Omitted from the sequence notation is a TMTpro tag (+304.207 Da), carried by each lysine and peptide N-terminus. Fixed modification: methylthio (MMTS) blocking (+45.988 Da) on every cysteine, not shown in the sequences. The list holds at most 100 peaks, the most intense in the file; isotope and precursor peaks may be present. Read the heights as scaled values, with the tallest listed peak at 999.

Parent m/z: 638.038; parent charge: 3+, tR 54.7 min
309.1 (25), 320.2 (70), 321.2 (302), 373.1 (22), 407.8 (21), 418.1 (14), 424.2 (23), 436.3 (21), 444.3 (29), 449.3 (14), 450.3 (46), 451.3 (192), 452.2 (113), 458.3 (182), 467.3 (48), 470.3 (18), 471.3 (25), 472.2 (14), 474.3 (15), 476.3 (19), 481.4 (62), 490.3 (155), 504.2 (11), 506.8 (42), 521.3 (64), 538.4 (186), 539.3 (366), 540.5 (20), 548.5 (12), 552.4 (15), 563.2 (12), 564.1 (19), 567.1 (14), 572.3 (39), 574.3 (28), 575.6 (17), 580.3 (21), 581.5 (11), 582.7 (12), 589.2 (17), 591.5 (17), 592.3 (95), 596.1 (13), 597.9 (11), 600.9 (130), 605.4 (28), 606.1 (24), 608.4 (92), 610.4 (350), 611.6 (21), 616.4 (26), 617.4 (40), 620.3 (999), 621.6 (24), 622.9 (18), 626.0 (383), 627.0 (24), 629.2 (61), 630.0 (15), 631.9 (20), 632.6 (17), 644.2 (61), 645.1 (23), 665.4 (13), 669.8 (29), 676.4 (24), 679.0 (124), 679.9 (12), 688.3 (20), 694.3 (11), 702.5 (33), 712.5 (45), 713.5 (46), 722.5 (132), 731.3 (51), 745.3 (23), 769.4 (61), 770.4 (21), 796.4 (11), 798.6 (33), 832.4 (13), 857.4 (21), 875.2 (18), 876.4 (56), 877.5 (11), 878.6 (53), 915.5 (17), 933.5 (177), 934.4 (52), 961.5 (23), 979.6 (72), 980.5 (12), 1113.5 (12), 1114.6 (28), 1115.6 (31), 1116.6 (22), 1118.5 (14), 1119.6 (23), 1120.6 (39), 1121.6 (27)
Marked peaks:
451.3 y1
538.4 y2
712.5 y4
769.4 y5
979.6 y7
490.3 y7^2
617.4 b3
933.5 b6
572.3 b8^2
600.9 b9^2
521.3 y2-NH3
608.4 y3-NH3
458.3 b6-H2O^2
679.0 b11-H2O^2
722.5 b12-H2O^2
592.3 b9-H2O^2 or b9-NH3^2
770.4 y5 iso1
934.4 b6 iso1
980.5 y7 iso1
Proposed peptide: QALQSTPLGSSSK
Estimated confidence: confident
Not ruled out: n/a
Chemical formula: C70[13C]14H144N18[15N]4O27
Theoretical neutral mass: 1911.0922 Da
Matched intensity: 30%
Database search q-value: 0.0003
Order not fixed by the main ion series: Q1-L3, Q4-T6, P7-L8

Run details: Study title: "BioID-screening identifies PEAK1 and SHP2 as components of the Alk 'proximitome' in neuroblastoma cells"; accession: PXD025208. Organism of origin: Homo sapiens. Protease: trypsin. The instrument in this experiment was Orbitrap Fusion Lumos; ions were fragmented by CID. The fragment scans are low resolution (about ±0.5 m/z).